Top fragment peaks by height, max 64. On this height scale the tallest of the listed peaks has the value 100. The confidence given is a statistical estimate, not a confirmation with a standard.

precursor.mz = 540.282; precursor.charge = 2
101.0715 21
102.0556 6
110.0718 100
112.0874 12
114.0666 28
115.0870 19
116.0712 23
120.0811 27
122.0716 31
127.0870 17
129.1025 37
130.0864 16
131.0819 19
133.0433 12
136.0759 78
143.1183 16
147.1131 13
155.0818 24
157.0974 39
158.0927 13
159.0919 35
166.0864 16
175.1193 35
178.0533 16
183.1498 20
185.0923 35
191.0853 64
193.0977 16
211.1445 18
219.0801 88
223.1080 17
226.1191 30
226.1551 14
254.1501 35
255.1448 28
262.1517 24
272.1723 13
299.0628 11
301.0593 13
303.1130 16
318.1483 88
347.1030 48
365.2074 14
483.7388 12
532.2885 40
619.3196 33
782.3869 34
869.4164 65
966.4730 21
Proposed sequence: LPSYSPYPR, probability 99%
PTMs: none
Calculated mass: 1078.5447 Da
Share of listed intensity explained: 29%
Cleavages seen: 7 of 8
Peptide ends: one end was not made by the enzyme
Residues the ladder does not order: P6-Y7
Fragment annotation: 112.09 (immonium R-NH3), 136.08 (immonium Y), 158.09 (y1-NH3), 175.12 (y1), 183.15 (a2), 211.14 (b2), 255.14 (y2-NH3), 272.17 (y2), 483.74 (y8++), 532.29 (y4), 619.32 (y5), 782.39 (y6), 869.42 (y7), 966.47 (y8)

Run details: The proteins were cleaved with trypsin.